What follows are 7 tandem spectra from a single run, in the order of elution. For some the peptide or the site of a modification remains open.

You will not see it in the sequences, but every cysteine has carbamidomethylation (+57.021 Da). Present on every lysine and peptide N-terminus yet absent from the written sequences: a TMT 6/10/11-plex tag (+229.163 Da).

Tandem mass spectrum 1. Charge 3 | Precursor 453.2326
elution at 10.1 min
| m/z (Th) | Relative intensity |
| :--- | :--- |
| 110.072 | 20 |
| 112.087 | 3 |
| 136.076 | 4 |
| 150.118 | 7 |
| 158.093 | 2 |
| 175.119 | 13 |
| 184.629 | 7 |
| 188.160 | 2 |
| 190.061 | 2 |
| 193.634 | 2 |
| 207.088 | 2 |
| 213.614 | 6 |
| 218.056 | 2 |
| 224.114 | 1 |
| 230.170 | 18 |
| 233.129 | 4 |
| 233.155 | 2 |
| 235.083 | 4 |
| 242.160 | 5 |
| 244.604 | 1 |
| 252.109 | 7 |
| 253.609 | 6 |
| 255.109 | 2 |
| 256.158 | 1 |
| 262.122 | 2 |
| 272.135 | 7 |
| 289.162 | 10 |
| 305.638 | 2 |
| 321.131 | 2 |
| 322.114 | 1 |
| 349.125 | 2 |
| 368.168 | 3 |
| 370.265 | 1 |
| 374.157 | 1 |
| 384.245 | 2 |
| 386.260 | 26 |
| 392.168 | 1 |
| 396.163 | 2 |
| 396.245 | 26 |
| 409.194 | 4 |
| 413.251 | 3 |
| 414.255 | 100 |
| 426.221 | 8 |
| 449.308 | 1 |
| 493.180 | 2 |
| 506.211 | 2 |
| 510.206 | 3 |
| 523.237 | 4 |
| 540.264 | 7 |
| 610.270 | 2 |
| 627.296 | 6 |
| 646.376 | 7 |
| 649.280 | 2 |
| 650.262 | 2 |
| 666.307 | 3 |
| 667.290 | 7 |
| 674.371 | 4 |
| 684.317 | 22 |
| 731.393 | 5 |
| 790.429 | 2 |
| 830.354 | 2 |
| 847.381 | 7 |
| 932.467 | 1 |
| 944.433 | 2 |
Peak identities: 175.119 -> y1 | 289.162 -> y2 | 426.221 -> y3 | 213.614 -> y3++ | 540.264 -> y4 | 627.296 -> y5 | 684.317 -> y6 | 847.381 -> y7 | 944.433 -> y8 | 414.255 -> b2 | 674.371 -> b4 | 731.393 -> b5 | 932.467 -> b7 | 158.093 -> y1-NH3 | 272.135 -> y2-NH3 | 409.194 -> y3-NH3 | 523.237 -> y4-NH3 | 262.122 -> y4-NH3++ | 610.270 -> y5-NH3 | 305.638 -> y5-NH3++ | 666.307 -> y6-H2O | 667.290 -> y6-NH3 | 830.354 -> y7-NH3 | 396.245 -> b2-H2O | 386.260 -> a2 | 646.376 -> a4 | 224.114 -> internal NH-CO | 252.109 -> internal NH | 396.163 -> internal GSNH | 110.072 -> H immonium | 112.087 -> R-NH3 immonium | 136.076 -> Y immonium | 230.170 -> whole tag
Shortlist:
  PSPYGSNHNR: secure, 99%
Modified residues: only the fixed ones | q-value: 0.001 | Order not shown by the fragments: P1-S2

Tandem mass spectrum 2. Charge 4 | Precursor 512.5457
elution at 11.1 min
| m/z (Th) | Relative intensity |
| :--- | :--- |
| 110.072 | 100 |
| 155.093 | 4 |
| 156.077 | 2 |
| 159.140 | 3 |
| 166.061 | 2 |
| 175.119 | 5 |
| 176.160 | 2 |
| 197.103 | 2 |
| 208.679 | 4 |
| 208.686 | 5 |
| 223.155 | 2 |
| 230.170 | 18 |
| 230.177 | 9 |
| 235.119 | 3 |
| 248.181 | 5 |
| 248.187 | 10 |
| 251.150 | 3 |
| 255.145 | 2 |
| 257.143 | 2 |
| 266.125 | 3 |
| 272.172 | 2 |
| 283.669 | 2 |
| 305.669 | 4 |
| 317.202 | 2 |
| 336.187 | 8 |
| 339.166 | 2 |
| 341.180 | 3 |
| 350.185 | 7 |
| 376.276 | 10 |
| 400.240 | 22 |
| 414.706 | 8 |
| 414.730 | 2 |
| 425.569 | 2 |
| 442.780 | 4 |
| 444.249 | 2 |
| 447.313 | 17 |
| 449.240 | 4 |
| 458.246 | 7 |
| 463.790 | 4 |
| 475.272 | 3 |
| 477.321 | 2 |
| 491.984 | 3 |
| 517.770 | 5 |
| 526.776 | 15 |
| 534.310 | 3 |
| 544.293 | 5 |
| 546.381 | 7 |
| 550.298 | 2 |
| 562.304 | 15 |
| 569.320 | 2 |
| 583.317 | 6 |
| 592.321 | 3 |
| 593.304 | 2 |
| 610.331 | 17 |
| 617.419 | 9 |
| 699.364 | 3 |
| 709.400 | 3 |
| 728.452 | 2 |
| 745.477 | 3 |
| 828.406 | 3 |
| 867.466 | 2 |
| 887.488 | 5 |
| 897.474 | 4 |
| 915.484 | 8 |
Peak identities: 376.276 -> y1 | 447.313 -> y2 | 546.381 -> y3 | 617.419 -> y4 | 745.477 -> y5 | 414.730 -> b6++ | 915.484 -> b7 | 458.246 -> b7++ | 526.776 -> b8++ | 583.317 -> b9++ | 728.452 -> y5-NH3 | 709.400 -> b5-H2O | 897.474 -> b7-H2O | 449.240 -> b7-H2O++ | 517.770 -> b8-H2O++ | 887.488 -> a7 | 223.155 -> internal HL-CO | 251.150 -> internal HL | 266.125 -> internal HQ | 110.072 -> H immonium | 230.170 -> whole tag
Shortlist:
  RGS(-18.01)NTTSHLHQAVAK: uncertain, 60%
  RGSNT(-18.01)TSHLHQAVAK: outside chance, 15%
  something else: outside chance, 25%
The peaks do not settle the modification site.

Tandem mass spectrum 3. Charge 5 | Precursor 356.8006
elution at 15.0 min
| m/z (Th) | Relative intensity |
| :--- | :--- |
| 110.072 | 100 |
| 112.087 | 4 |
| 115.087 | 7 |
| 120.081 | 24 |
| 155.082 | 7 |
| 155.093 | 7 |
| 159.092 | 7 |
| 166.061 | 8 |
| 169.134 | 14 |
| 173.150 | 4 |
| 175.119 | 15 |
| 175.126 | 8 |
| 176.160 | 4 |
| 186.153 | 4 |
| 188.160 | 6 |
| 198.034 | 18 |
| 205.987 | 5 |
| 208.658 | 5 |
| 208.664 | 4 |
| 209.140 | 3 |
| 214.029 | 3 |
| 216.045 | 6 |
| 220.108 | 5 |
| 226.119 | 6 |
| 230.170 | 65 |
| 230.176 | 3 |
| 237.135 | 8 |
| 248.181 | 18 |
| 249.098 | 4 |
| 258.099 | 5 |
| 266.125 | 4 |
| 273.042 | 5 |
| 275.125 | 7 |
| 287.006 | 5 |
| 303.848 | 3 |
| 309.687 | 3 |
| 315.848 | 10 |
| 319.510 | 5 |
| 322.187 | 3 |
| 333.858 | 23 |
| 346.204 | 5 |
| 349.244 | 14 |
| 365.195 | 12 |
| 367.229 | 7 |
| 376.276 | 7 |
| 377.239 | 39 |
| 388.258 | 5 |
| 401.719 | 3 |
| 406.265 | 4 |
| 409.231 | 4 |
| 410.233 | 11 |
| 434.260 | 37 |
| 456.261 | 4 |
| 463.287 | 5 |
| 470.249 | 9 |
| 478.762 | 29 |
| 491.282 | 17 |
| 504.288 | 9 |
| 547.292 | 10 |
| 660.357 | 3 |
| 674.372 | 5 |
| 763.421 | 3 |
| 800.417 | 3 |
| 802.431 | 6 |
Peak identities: 175.119 -> y1 | 322.187 -> y2 | 346.204 -> y5++ | 410.233 -> y6++ | 478.762 -> y7++ | 319.510 -> y7+++ | 547.292 -> y8++ | 365.195 -> y8+++ | 377.239 -> b1 | 434.260 -> b2 | 491.282 -> b3 | 674.372 -> y5-NH3 | 802.431 -> y6-NH3 | 401.719 -> y6-NH3++ | 470.249 -> y7-NH3++ | 349.244 -> a1 | 406.265 -> a2 | 463.287 -> a3 | 155.082 -> internal GP | 209.140 -> internal VH-CO | 237.135 -> internal VH | 266.125 -> internal HQ | 275.125 -> internal HH | 110.072 -> H immonium | 112.087 -> R-NH3 immonium | 120.081 -> F immonium | 230.170 -> whole tag
Shortlist:
  FGGPVHHQAQR(+14.02)FR: probable, 85%
  something else: outside chance, 15%
Modified residues: methylation on R11 | Order not shown by the fragments: P4-V5, A9-R11

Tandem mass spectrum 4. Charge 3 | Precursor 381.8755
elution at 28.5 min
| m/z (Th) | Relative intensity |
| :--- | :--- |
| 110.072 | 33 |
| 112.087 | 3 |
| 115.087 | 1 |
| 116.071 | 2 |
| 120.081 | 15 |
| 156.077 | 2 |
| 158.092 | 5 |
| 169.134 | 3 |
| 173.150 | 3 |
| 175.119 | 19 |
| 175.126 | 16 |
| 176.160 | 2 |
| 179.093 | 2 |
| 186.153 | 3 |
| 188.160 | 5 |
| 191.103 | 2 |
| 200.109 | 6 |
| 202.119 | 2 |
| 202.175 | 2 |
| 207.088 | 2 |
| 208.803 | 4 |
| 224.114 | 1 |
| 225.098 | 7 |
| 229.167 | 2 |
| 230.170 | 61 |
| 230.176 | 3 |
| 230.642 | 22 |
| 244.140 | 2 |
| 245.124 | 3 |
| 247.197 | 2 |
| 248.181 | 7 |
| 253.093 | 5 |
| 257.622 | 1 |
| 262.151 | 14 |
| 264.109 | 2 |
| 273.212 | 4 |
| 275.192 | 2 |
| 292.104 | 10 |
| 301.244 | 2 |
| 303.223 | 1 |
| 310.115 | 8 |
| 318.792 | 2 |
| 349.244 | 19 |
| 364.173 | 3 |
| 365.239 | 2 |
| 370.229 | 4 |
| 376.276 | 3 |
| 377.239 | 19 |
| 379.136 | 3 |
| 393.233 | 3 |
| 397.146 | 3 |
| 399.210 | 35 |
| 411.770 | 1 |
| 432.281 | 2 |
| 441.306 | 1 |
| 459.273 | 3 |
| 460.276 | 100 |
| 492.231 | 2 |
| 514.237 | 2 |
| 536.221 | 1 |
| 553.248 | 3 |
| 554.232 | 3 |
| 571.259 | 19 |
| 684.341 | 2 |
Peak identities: 175.119 -> y1 | 262.151 -> y2 | 399.210 -> y3 | 200.109 -> y3++ | 514.237 -> y4 | 257.622 -> y4++ | 571.259 -> y5 | 684.341 -> y6 | 377.239 -> b1 | 460.276 -> b2 | 158.092 -> y1-NH3 | 244.140 -> y2-H2O | 245.124 -> y2-NH3 | 191.103 -> y3-H2O++ | 553.248 -> y5-H2O | 554.232 -> y5-NH3 | 349.244 -> a1 | 432.281 -> a2 | 207.088 -> internal HS-H2O | 225.098 -> internal HS | 253.093 -> internal DH | 310.115 -> internal GDH | 397.146 -> internal GDHS | 110.072 -> H immonium | 112.087 -> R-NH3 immonium | 120.081 -> F immonium | 230.170 -> whole tag
Shortlist:
  FT(-18.01)IGDHSR: probable, 90%
Modified residues: dehydration on T2 | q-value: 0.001 | Order not shown by the fragments: none

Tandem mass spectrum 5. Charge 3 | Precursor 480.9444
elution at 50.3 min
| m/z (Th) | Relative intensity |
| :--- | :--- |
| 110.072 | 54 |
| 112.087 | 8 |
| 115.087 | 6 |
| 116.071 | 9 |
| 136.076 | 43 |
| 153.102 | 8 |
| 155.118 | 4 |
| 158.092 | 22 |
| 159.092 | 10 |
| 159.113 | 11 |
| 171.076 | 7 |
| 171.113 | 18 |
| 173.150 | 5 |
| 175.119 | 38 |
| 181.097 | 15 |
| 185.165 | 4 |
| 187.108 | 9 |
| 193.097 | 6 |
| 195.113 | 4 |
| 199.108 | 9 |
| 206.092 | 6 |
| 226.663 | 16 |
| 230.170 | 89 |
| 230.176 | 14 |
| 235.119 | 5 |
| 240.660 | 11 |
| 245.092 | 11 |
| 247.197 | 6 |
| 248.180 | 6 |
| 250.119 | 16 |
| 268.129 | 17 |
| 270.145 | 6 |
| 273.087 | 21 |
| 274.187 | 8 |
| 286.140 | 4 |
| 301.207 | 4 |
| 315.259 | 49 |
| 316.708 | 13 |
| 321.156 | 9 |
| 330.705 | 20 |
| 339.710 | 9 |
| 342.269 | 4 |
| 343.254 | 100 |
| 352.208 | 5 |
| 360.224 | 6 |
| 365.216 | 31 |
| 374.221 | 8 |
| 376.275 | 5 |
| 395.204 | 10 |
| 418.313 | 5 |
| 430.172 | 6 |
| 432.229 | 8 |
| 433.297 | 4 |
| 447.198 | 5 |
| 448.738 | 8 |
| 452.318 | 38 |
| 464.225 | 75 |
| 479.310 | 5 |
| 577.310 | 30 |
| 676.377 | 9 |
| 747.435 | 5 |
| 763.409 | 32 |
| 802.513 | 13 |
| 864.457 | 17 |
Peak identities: 175.119 -> y1 | 395.204 -> y3 | 464.225 -> y4 | 577.310 -> y5 | 676.377 -> y6 | 763.409 -> y7 | 864.457 -> y8 | 343.254 -> b1 | 240.660 -> b2++ | 339.710 -> b4++ | 158.092 -> y1-NH3 | 321.156 -> y2-NH3 | 447.198 -> y4-NH3 | 330.705 -> b4-H2O++ | 747.435 -> b5-H2O | 374.221 -> b5-H2O++ | 315.259 -> a1 | 452.318 -> a2 | 159.113 -> internal SV-CO | 171.113 -> internal PT-CO | 181.097 -> internal PT-H2O | 187.108 -> internal SV | 199.108 -> internal PT | 235.119 -> internal HP | 268.129 -> internal PTS-H2O | 286.140 -> internal PTS | 110.072 -> H immonium | 112.087 -> R-NH3 immonium | 136.076 -> Y immonium | 230.170 -> whole tag
Shortlist:
  IHPTSVIS(-18.01)GYR: probable, 90%
Modified residues: dehydration on S8 | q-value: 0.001 | Order not shown by the fragments: G9-Y10

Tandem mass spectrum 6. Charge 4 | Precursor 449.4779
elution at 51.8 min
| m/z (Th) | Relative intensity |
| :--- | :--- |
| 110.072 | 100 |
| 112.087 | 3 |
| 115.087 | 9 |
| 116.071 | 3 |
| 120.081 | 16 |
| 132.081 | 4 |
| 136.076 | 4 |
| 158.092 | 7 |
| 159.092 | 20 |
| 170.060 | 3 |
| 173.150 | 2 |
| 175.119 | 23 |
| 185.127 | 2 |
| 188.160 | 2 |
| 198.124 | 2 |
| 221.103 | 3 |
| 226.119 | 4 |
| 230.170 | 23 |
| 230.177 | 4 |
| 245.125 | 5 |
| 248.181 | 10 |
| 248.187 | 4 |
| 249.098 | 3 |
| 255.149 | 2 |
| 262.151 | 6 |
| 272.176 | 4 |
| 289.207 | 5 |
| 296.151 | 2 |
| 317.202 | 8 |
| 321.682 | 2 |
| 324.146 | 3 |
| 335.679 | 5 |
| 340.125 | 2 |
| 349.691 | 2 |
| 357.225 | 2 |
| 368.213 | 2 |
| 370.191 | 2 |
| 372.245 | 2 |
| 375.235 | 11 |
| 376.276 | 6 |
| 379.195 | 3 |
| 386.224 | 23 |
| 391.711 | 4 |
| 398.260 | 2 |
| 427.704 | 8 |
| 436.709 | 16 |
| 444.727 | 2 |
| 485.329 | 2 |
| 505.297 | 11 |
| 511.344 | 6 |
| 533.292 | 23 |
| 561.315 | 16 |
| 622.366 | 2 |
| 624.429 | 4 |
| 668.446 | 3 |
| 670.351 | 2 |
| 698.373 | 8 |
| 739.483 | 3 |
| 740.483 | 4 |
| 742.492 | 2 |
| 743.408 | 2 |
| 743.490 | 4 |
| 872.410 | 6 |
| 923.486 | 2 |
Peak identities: 175.119 -> y1 | 262.151 -> y2 | 375.235 -> y3 | 561.315 -> y4 | 698.373 -> y5 | 349.691 -> y5++ | 923.486 -> y7 | 317.202 -> b1 | 386.224 -> b2 | 533.292 -> b3 | 670.351 -> b4 | 335.679 -> b4++ | 379.195 -> b5++ | 872.410 -> b6 | 436.709 -> b6++ | 158.092 -> y1-NH3 | 245.125 -> y2-NH3 | 357.225 -> y3-H2O | 368.213 -> b2-H2O | 370.191 -> b5-H2O++ | 427.704 -> b6-H2O++ | 289.207 -> a1 | 505.297 -> a3 | 198.124 -> internal PQ-CO | 226.119 -> internal PQ | 296.151 -> internal HW-CO | 324.146 -> internal HW | 340.125 -> internal HSD | 110.072 -> H immonium | 112.087 -> R-NH3 immonium | 120.081 -> F immonium | 159.092 -> W immonium | 230.170 -> whole tag
Shortlist:
  SS(-18.01)FHSDPQHWLSR: probable, 85%
  something else: outside chance, 15%
Modified residues: dehydration on S2 | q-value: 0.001 | Order not shown by the fragments: P7-Q8

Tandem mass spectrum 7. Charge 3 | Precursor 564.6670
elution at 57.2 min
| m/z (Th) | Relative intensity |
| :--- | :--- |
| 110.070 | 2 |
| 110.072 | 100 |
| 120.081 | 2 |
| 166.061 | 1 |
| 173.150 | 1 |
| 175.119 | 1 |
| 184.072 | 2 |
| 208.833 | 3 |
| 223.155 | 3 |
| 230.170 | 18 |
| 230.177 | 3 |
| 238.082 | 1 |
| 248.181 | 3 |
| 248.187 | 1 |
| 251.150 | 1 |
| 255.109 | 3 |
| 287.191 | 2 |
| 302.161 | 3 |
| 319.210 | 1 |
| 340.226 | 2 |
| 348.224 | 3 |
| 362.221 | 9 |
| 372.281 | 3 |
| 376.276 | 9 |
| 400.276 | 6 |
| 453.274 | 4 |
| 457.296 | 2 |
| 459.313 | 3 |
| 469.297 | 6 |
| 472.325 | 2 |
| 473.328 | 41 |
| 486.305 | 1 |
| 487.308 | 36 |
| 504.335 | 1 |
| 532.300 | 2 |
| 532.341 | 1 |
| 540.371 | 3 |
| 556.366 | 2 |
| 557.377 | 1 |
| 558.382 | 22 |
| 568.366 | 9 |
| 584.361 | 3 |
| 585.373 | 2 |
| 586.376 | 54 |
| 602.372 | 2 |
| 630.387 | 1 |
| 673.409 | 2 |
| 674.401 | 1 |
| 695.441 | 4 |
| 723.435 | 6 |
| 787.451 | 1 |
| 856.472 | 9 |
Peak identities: 376.276 -> y1 | 473.328 -> y2 | 602.372 -> y3 | 673.409 -> y4 | 787.451 -> y5 | 856.472 -> y6 | 287.191 -> b1 | 400.276 -> b2 | 487.308 -> b3 | 586.376 -> b4 | 723.435 -> b5 | 362.221 -> b5++ | 453.274 -> b7++ | 584.361 -> y3-H2O | 469.297 -> b3-H2O | 568.366 -> b4-H2O | 372.281 -> a2 | 459.313 -> a3 | 558.382 -> a4 | 695.441 -> a5 | 166.061 -> internal S(-18.01)N-H2O | 184.072 -> internal S(-18.01)N | 223.155 -> internal HI-CO | 251.150 -> internal HI | 255.109 -> internal S(-18.01)NA | 110.072 -> H immonium | 230.170 -> whole tag
Shortlist:
  GISVHIS(-18.01)NAEPK: probable, 90%
Modified residues: dehydration on S7 | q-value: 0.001 | Order not shown by the fragments: none

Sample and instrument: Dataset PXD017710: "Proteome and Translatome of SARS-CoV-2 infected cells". The sample was taken from Homo sapiens. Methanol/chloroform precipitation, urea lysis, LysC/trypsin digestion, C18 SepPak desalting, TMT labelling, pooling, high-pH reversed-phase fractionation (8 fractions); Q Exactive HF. Sample details: run type: fraction series; material: cells; fraction: 8. Digestion: trypsin. Fragmentation: HCD; instrument: Q Exactive HF.